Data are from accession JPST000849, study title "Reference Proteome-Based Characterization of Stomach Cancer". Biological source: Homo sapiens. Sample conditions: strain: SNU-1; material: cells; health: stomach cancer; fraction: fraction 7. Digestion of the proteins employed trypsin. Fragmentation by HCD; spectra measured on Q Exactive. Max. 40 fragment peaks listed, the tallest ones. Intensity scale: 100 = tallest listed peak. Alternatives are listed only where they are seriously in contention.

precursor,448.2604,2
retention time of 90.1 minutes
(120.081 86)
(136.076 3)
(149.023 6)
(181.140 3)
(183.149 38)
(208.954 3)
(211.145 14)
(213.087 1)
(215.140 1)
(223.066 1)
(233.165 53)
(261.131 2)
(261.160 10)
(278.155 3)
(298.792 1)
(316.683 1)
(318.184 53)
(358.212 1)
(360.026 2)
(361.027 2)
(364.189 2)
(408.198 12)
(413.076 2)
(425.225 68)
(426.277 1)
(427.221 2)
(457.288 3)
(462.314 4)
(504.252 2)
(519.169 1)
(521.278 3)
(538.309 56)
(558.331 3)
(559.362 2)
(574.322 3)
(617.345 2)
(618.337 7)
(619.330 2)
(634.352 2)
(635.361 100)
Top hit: IFPLFMK - 0.90
Mods: none; Chemical formula: C46H70N8O8S; Error: +2.8 ppm; Share of listed intensity explained: 90%; Backbone bonds with an ion: 4 of 6; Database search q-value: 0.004; From protein: Beta-catenin-like protein 1 (CTNNBL1, Q8WYA6); Protein positions: 382-388; Taxon: Homo sapiens; Termini: one end was not made by the enzyme
Labelled peaks: 278.155: y2 | 425.225: y3 | 538.309: y4 | 635.361: y5 | 318.184: y5²⁺ | 261.160: b2 | 358.212: b3 | 261.131: y2-NH3 | 408.198: y3-NH3 | 521.278: y4-NH3 | 618.337: y5-NH3 | 233.165: a2 | 183.149: internal PL-CO | 211.145: internal PL | 120.081: F immonium